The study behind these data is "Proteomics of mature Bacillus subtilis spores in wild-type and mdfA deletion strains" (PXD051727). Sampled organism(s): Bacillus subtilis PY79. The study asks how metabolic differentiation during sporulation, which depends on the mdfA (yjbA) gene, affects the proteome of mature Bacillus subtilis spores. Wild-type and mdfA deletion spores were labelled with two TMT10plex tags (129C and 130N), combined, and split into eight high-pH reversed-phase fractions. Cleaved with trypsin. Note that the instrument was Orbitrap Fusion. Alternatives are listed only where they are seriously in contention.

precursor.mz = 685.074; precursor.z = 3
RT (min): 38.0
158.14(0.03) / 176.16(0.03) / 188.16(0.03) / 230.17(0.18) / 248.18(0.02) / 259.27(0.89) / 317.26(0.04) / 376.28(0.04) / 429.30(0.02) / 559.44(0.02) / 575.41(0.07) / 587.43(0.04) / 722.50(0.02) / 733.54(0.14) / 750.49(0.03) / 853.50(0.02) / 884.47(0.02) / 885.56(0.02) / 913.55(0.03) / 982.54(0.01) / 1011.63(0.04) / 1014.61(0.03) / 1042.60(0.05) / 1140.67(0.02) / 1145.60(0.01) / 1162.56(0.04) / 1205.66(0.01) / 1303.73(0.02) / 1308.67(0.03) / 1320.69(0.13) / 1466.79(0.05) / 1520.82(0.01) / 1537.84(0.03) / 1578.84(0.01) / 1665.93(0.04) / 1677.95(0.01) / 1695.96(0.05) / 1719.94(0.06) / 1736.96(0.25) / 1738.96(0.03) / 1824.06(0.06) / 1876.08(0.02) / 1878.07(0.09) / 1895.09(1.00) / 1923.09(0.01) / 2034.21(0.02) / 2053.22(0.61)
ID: [TMT6plex]-K[TMT6plex]YYEYDK[TMT6plex]K[TMT6plex]
Confidence: 0.99
Elemental formula: C86[13C]16H157N15[15N]4O24
Calculated monoisotopic mass: 2052.2067 Da
Bond coverage: 7 of 7
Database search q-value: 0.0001
From protein: Spore coat protein C (cotC, P07790)
Species: Bacillus subtilis
Measured neutral mass: 2052.200 Da
Ion assignments:
- cleaved tag, 230.17
- y1, 376.28
- a1, 559.44
- b1, 587.43
- a2, 722.50
- y2, 733.54
- b2, 750.49
- a3, 885.56
- b3, 913.55
- y4, 1011.63
- a4, 1014.61
- b4, 1042.60
- y5, 1140.67
- b5, 1205.66
- y6, 1303.73
- b6, 1320.69
- y7, 1466.79
- b7, 1677.95
- prec, 2053.22